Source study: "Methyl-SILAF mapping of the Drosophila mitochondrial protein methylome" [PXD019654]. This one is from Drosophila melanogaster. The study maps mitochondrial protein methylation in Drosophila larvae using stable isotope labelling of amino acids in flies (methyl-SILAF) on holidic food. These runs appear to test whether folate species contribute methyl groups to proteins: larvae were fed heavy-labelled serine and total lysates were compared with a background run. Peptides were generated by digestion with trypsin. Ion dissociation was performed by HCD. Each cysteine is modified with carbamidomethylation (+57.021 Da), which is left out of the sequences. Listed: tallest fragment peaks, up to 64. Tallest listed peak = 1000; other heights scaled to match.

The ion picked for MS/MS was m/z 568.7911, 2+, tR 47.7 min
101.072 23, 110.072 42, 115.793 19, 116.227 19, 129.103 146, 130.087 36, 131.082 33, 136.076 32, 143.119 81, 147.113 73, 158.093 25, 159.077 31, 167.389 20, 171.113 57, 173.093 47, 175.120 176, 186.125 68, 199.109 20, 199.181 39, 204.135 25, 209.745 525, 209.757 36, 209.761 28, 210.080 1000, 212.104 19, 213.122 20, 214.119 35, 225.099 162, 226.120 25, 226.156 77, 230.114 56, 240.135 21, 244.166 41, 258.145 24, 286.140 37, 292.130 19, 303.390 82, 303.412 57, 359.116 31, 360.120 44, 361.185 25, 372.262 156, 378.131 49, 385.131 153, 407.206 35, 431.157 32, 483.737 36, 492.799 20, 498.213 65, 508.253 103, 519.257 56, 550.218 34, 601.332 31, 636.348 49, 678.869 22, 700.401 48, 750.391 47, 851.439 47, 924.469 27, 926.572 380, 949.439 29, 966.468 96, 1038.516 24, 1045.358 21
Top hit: VADTNKFADR, almost certain
PTMs: none
Elemental formula: C48H77N15O17
Calculated monoisotopic mass: 1135.5622 Da
Precursor error: +4.8 ppm
Intensity explained: 18%
Cleavages seen: 8 of 9
Protein: Aspartyl-tRNA synthetase, mitochondrial, isoform D (AspRS-m, M9PDL2)
Location: 453-462
Species: Drosophila melanogaster
Precursor neutral mass: 1135.568 Da
Assignments:
101.072 23 none, 110.072 42 none, 115.793 19 none, 116.227 19 none, 129.103 146 none, 130.087 36 none, 131.082 33 none, 136.076 32 none, 143.119 81 a2+, 147.113 73 none, 158.093 25 y1-NH3+, 159.077 31 none, 167.389 20 none, 171.113 57 b2+, 173.093 47 none, 175.120 176 y1+, 186.125 68 none, 199.109 20 none, 199.181 39 none, 204.135 25 none, 209.745 525 none, 209.757 36 none, 209.761 28 none, 210.080 1000 none, 212.104 19 none, 213.122 20 none, 214.119 35 none, 225.099 162 none, 226.120 25 none, 226.156 77 none, 230.114 56 none, 240.135 21 none, 244.166 41 none, 258.145 24 a3+, 286.140 37 b3+, 292.130 19 none, 303.390 82 none, 303.412 57 none, 359.116 31 none, 360.120 44 none, 361.185 25 y3+, 372.262 156 none, 378.131 49 none, 385.131 153 none, 407.206 35 none, 431.157 32 none, 483.737 36 y8++, 492.799 20 none, 498.213 65 none, 508.253 103 y4+, 519.257 56 y9++, 550.218 34 none, 601.332 31 none, 636.348 49 y5+, 678.869 22 none, 700.401 48 none, 750.391 47 y6+, 851.439 47 y7+, 924.469 27 none, 926.572 380 none, 949.439 29 y8-NH3+, 966.468 96 y8+, 1038.516 24 none, 1045.358 21 none